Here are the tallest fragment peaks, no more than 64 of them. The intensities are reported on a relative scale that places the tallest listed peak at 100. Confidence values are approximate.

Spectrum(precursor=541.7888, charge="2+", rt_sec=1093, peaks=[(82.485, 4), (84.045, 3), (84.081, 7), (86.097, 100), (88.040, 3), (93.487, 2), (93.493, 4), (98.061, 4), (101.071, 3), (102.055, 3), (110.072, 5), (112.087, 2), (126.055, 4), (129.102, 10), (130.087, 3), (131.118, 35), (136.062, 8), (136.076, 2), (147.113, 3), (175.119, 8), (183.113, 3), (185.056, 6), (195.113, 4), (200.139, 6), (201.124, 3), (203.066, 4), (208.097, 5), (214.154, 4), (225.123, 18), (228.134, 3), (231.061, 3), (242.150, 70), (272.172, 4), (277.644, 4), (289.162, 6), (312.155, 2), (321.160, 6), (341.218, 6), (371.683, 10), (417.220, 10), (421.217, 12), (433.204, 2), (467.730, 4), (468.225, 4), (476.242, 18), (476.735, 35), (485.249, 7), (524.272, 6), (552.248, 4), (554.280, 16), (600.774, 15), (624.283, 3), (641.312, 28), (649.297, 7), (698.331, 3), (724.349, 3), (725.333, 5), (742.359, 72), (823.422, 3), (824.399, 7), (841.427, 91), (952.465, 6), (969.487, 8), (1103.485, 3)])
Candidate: IQVTSHQNR 99%
PTMs: none; Formula: C44H75N17O15; Calculated mass: 1081.5629 Da; Error: +0.2 ppm; Backbone bonds with an ion: 8 of 8; Protein: Ubiquitin-like modifier-activating enzyme 1 (Uba1, Q02053); Residues: 543-551
Peak annotations: 84.045 -> immonium Q-17 | 86.097 -> immonium L/I | 101.071 -> immonium Q | 110.072 -> immonium H | 112.087 -> immonium R-17 | 175.119 -> y1 | 183.113 -> internal-VT-18 | 200.139 -> internal-QV-28 | 201.124 -> internal-VT | 214.154 -> a2 | 225.123 -> b2-17 | 228.134 -> internal-QV | 242.150 -> b2 | 277.644 -> y4(2+) | 289.162 -> y2 | 312.155 -> y5-18(2+) | 321.160 -> y5(2+) | 341.218 -> b3 | 371.683 -> y6(2+) | 417.220 -> y3 | 421.217 -> y7(2+) | 476.242 -> y8-18(2+) | 476.735 -> y8-17(2+) | 485.249 -> y8(2+) | 554.280 -> y4 | 624.283 -> y5-17 | 641.312 -> y5 | 724.349 -> y6-18 | 725.333 -> y6-17 | 742.359 -> y6 | 823.422 -> y7-18 | 824.399 -> y7-17 | 841.427 -> y7 | 952.465 -> y8-17 | 969.487 -> y8

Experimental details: Biological source: Mus musculus. Digestion: trypsin. Fragmentation by HCD; spectra measured on Q Exactive Plus.